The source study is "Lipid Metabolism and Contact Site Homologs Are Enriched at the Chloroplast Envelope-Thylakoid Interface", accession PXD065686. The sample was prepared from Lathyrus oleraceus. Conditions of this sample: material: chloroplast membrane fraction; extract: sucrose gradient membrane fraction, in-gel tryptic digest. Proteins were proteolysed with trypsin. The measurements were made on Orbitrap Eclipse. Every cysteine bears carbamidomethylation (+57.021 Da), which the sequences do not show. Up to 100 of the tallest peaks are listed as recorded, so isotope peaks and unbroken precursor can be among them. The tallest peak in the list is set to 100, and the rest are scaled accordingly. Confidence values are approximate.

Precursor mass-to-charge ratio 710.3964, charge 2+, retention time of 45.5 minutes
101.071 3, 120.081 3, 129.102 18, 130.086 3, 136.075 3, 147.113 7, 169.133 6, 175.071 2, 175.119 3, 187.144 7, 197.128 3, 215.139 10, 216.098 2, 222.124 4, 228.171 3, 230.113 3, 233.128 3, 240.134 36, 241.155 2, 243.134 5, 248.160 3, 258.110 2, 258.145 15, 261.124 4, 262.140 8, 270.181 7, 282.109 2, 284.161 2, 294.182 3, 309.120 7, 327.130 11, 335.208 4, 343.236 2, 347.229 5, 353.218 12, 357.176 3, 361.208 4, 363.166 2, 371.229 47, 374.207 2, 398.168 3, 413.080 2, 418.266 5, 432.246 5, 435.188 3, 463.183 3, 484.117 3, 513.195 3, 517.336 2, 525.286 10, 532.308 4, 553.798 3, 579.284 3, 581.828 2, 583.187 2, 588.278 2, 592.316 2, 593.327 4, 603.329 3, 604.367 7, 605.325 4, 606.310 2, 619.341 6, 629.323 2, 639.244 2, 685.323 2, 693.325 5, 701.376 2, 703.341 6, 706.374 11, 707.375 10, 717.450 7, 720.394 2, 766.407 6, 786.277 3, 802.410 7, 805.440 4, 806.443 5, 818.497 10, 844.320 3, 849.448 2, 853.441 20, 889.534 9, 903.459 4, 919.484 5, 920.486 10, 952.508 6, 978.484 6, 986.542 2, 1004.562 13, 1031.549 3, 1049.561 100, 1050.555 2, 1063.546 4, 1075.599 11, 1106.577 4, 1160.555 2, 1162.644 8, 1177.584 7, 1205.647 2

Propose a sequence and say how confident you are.
EKIPVSFSGQVTK [0.99]

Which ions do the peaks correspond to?
1049.561 y10, 371.229 b3, 240.134 b2-H2O, 853.441 y8, 129.102 y1-H2O, 258.145 b2, 353.218 b3-H2O, 525.286 y10^2+, 1162.644 y11, 147.113 y1, 619.341 y6, 952.508 y9, 169.133 internal PV-CO, 766.407 y7, 347.229 y3, 532.308 y5, 1031.549 y10-H2O, 197.128 internal PV, 101.071 imm Q, 248.160 y2, 130.086 y1-NH3, 120.081 imm F, 581.828 y11^2+, 284.161 internal PVS, 343.236 a3

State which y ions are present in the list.
y1, y2, y3, y5, y6, y7, y8, y9, y10 and y11.

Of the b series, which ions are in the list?
b2 and b3.